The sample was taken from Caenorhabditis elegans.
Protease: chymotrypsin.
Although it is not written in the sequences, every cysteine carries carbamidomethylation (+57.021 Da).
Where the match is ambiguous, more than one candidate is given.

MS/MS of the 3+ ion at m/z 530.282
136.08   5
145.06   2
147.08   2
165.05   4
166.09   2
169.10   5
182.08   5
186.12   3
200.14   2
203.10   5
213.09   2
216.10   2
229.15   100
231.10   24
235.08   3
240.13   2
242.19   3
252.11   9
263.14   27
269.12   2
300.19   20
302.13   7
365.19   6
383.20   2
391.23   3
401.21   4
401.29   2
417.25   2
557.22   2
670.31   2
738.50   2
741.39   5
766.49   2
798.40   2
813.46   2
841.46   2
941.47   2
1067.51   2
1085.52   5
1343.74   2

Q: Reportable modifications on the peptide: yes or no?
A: No, none.

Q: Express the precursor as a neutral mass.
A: 1587.824 Da, the result of (m/z minus 1.00728) times 3.

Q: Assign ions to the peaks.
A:
m/z 166.09: y1+
m/z 263.14: y2+
m/z 391.23: y3+
m/z 145.06: b2+
m/z 401.21: b5+
m/z 741.39: b8+
m/z 1085.52: b11+
m/z 383.20: b5-H2O+
m/z 1067.51: b11-H2O+

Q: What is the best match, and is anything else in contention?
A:
1. GSGKAKPDNTEIKPF: confident

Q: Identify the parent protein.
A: Epoxide hydrolase (CELE_W01A11.1, Q23068), residues 38 to 52.

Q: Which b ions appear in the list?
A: b2, b5, b8 and b11.

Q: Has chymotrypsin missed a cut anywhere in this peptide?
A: Zero.